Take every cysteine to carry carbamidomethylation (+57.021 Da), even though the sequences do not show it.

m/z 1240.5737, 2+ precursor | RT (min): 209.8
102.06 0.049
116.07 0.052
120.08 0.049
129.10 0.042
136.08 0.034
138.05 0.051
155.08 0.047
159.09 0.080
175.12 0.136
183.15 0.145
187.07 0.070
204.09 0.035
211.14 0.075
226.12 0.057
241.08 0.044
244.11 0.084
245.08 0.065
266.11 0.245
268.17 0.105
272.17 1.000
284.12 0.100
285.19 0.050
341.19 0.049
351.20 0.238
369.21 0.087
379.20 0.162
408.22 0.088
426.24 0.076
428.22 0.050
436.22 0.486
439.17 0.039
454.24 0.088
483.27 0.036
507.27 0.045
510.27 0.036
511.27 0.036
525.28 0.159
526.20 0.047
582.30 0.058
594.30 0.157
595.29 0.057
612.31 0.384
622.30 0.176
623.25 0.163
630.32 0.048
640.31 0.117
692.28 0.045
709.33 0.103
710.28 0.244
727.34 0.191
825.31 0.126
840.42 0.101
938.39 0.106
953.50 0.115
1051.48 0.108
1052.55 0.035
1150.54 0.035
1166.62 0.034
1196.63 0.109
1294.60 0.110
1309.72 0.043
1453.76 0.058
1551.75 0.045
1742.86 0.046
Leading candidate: EGPLGWSSDGSLGSVLLDSPSS[Phospho]PR - 99%
PTMs: phosphorylation on S22
Formula: C103H163N28O41P
Precursor error: +2.4 ppm
Share of listed intensity explained: 78%
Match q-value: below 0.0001
Protein match: LIM domain-containing protein 1 (LIMD1, Q9UGP4)
Neutral mass: 2479.133 Da
Residues whose order the peaks leave open: E1-G2, L4-W6, S8-D9, G10-L12, G13-S14
Peak assignments: y2 (272.17) | b5-H2O (436.22) | y6-H3PO4 (612.31) | b3-H2O (266.11) | y6 (710.28) | b7 (727.34) | b6-H2O (622.30) | y5 (623.25) | b4-H2O (379.20) | y5-H3PO4 (525.28) | internal-PL-CO (183.15) | y1 (175.12) | y7 (825.31) | b6 (640.31) | y9-H3PO4 (953.50) | y12 (1294.60) | y12-H3PO4 (1196.63) | y9 (1051.48) | y8 (938.39) | internal-GPL (268.17) | b7-H2O (709.33) | y8-H3PO4 (840.42) | b3 (284.12) | internal-GW (244.11) | Imm-W (159.09) | internal-PL (211.14) | b2 (187.07) | y15-H3PO4 (1453.76) | y4-H3PO4 (428.22) | a1 (102.06) | y3-H3PO4 (341.19) | y4 (526.20) | internal-GP (155.08) | y18-H3PO4 (1742.86) | y6-H2O (692.28) | y15 (1551.75) | y13-H3PO4 (1309.72) | y3 (439.17) | y10 (1150.54)

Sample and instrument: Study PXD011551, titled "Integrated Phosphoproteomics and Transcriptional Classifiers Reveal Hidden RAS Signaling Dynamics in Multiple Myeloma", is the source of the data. Species of origin: Homo sapiens. Conditions of this sample: health: multiple myeloma; strain: AMO-1; extract: phosphopeptide enrichment (Fe3+-IMAC). The proteins had been digested by trypsin. Mass spectrometer Q Exactive Plus, fragmentation HCD.